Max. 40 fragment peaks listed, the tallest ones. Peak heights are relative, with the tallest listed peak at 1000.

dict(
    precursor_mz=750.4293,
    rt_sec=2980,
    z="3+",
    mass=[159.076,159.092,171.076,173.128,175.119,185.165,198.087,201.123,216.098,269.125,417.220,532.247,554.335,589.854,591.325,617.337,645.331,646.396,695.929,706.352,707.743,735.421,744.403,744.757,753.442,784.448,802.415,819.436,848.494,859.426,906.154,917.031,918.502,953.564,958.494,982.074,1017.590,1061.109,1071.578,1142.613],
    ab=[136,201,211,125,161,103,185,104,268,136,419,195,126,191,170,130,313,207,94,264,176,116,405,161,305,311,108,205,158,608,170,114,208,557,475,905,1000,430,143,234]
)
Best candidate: [Carbamidomethyl]-ASAGPLKGRLVAIVDVIDQNR, probability 0.80
Fragment annotation:
ion	m/z
y1	175.12
y3	417.22
y4	532.25
y5	645.33
y6	744.40
y7	859.43
y8	958.49
y9	1071.58
y10	1142.61
y14++	784.45
y15++	848.49
y17++	953.56
y18++	982.07
y19++	1017.59
y20++	1061.11
y20+++	707.74
b2	216.10
b11++	554.34
b12++	589.85
b13++	646.40
b14++	695.93
b15++	753.44
b18++	917.03
b2-H2O	198.09
b3-H2O	269.13
precursor-NH3+++	744.76
internal-SA	159.08

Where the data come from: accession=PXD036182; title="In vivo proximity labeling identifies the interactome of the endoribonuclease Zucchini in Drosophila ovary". Source species: Drosophila melanogaster. The sample: material: ovary; genotype: transgenic Zucchini-TurboID; treatment: bait: Zucchini-TurboID; extract: streptavidin-enriched biotinylated peptides. The proteins underwent trypsin digestion. Spectra from Orbitrap Eclipse, fragmentation method HCD.